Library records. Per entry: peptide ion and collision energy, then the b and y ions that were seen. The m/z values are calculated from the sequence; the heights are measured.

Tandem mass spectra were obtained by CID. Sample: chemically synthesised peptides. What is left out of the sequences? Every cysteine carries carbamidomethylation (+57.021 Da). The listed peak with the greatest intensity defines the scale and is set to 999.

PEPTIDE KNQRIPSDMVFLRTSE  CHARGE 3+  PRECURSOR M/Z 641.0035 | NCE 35
186.106 1 b3^2
235.092 9 y2
243.145 7 b2
264.156 4 b4^2
303.166 2 y5^2
320.698 11 b5^2
336.140 7 y3
369.224 8 b6^2
371.204 3 b3
376.701 17 y6^2
412.741 31 b7^2
426.235 15 y7^2
470.254 232 b8^2
491.755 4 y8^2
492.241 101 y4
527.305 125 b4
535.774 157 b9^2
549.268 15 y9^2
585.308 327 b10^2
592.784 46 y10^2
605.325 196 y5
641.311 1 y11^2
658.843 75 b11^2
715.385 46 b12^2
737.442 11 b6
752.394 601 y6
775.903 38 y13^2
793.435 44 b13^2
824.474 24 b7
839.933 145 y14^2
843.959 16 b14^2
851.462 179 y7
887.475 126 b15^2
896.954 999 y15^2
939.501 31 b8
982.503 227 y8
1070.541 31 b9
1097.530 20 y9
1169.609 14 b10
1184.562 10 y10
1281.614 13 y11
1316.678 1 b11
1394.698 2 y12

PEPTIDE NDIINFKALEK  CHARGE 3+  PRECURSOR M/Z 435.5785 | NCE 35
147.113 6 y1
195.123 5 y3^2
230.077 144 b2
276.155 6 y2
294.689 6 y5^2
343.161 110 b3
368.224 21 y6^2
389.239 12 y3
425.245 156 y7^2
456.245 12 b4
460.277 25 y4
481.787 999 y8^2
515.290 3 b9^2
538.329 571 y9^2
570.288 4 b5
579.811 9 b10^2
595.843 256 y10^2
717.357 2 b6
735.440 4 y6
845.452 1 b7
849.483 4 y7
916.489 1 b8
962.567 1 y8

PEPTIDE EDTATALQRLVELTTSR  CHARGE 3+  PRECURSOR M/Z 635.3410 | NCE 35
232.627 12 y4^2
245.077 26 b2
262.151 80 y2
289.169 10 y5^2
346.124 22 b3
353.690 38 y6^2
363.199 329 y3
403.224 34 y7^2
417.162 23 b4
459.766 19 y8^2
464.246 592 y4
493.749 90 b9^2
518.209 56 b5
537.817 158 y9^2
550.291 240 b10^2
577.330 407 y5
589.246 73 b6
599.825 422 b11^2
601.846 233 y10^2
658.388 356 y11^2
664.346 210 b12^2
693.907 411 y12^2
702.330 69 b7
706.373 999 y6
720.888 267 b13^2
744.431 418 y13^2
771.412 301 b14^2
779.949 144 y14^2
805.441 317 y7
821.936 69 b15^2
830.389 257 b8
830.473 257 y15^2
865.452 43 b16^2
887.987 14 y16^2
918.525 37 y8
986.490 12 b9
1074.627 4 y9
1099.574 22 b10
1198.643 21 b11
1327.685 1 b12

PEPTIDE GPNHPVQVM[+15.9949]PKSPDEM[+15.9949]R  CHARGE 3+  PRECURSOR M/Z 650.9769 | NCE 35
226.102 42 y3^2
252.122 27 b5^2
269.124 8 b3
283.616 8 y4^2
322.154 82 y2
332.142 6 y5^2
365.685 14 b7^2
375.658 22 y6^2
406.183 162 b4
415.219 22 b8^2
439.705 29 y7^2
451.197 139 y3
488.232 151 y8^2
488.737 151 b9^2
503.236 35 b5
537.263 50 b10^2
561.750 212 y9^2
566.224 55 y4
601.311 67 b11^2
602.305 93 b6
611.284 61 y10^2
644.827 92 b12^2
663.277 88 y5
675.313 30 y11^2
693.353 17 b13^2
724.847 19 y12^2
730.363 47 b7
750.867 307 b14^2
773.374 999 y13^2
815.388 235 b15^2
829.432 84 b8
841.903 172 y14^2
888.906 36 b16^2
898.925 101 y15^2
947.451 6 y16^2
975.456 155 y8
976.467 166 b9
1073.520 3 b10
1122.492 13 y9
1201.615 8 b11
1221.560 4 y10
1288.647 1 b12
1349.619 1 y11
1448.687 3 y12

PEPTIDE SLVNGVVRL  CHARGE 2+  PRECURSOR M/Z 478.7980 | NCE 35
201.123 511 b2
243.674 3 y4^2
272.184 5 y5^2
288.203 320 y2
300.192 293 b3
329.206 8 y6^2
378.740 425 y7^2
387.271 453 y3
413.251 678 b8^2
414.235 362 b4
435.282 22 y8^2
471.256 5 b5
486.340 129 y4
543.361 423 y5
570.325 110 b6
657.404 999 y6
669.393 116 b7
756.473 704 y7
825.494 92 b8
869.557 1 y8

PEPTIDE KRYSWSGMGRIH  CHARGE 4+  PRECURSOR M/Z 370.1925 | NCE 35
142.425 5 y3^3
143.105 1 b2^2
156.077 251 y1
161.433 13 y4^3
179.104 3 b4^3
205.113 5 y5^3
213.135 17 y3^2
224.120 8 y6^3
241.131 7 b5^3
241.645 81 y4^2
253.131 76 y7^3
268.153 95 b4^2
269.161 36 y2
270.142 27 b6^3
285.203 22 b2
307.166 130 y5^2
315.157 43 y8^3
335.676 504 y6^2
379.192 999 y7^2
398.522 182 y10^3
403.870 145 b10^3
404.709 74 b6^2
425.262 64 y3
433.219 61 b7^2
441.564 147 b11^3
448.267 40 b3
450.556 255 y11^3
472.232 180 y8^2
482.283 291 y4
498.740 27 b8^2
515.748 49 y9^2
527.250 1 b9^2
535.299 16 b4
597.280 102 y10^2
605.301 17 b10^2
613.324 50 y5
670.345 39 y6
675.330 2 y11^2
721.378 7 b5
757.377 17 y7
808.410 1 b6

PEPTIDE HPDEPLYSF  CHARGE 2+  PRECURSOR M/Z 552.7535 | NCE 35
166.086 114 y1
235.119 46 b2
240.098 2 b4^2
253.118 516 y2
345.166 3 b6^2
350.146 4 b3
416.182 165 y3
426.698 86 b7^2
470.214 999 b8^2
479.188 175 b4
529.266 11 y4
576.241 7 b5
626.318 58 y5
689.325 234 b6
755.361 3 y6
852.389 729 b7
870.388 6 y7
939.421 279 b8
967.441 1 y8

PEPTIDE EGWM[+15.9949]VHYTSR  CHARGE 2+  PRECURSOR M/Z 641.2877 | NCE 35
187.071 23 b2
262.151 70 y2
332.164 26 y5^2
363.199 346 y3
373.151 64 b3
378.660 2 b6^2
381.698 28 y6^2
455.216 130 y7^2
460.192 14 b7^2
520.186 101 b4
526.262 692 y4
548.256 745 y8^2
554.232 76 b9^2
576.766 539 y9^2
619.254 256 b5
663.321 999 y5
756.313 236 b6
762.389 438 y6
909.425 178 y7
919.377 152 b7
1020.424 62 b8
1107.456 31 b9
1152.526 10 y9